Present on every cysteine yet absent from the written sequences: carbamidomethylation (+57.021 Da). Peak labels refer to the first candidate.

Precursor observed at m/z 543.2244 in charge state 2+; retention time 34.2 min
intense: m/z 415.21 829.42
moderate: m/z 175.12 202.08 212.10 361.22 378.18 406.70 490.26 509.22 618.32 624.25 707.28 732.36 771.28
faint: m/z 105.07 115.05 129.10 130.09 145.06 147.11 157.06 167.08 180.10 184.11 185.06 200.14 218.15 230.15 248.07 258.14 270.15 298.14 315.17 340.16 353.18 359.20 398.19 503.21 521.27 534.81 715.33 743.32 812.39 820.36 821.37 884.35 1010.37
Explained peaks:
147.11,y1 +K
218.15,y2 +A
378.18,y3 +C
509.22,y4 +M
624.25,y5 +D
771.28,y6 +M(+15.99)
202.08,b2 +SN
315.17,b3 +I
129.10,y1-H2O
130.09,y1-NH3
200.14,y2-H2O
707.28,y6-CH4SO
185.06,b2-NH3
298.14,b3-NH3
Possible identities:
- SNIM(+15.99)DMCAK 0.99
Mods: oxidation on M4 | Formula: C41H72N12O16S3 | Calculated monoisotopic mass: 1084.4351 Da | Precursor error: -0.8 ppm | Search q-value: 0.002

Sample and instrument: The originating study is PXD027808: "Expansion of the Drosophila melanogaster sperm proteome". The specimen is from Drosophila melanogaster. Experimental condition: strain: w1118; material: sperm from seminal vesicles; time: 7 days old; medium: cornmeal medium. The peptides come from proteins digested with trypsin. The spectra were recorded on Q Exactive.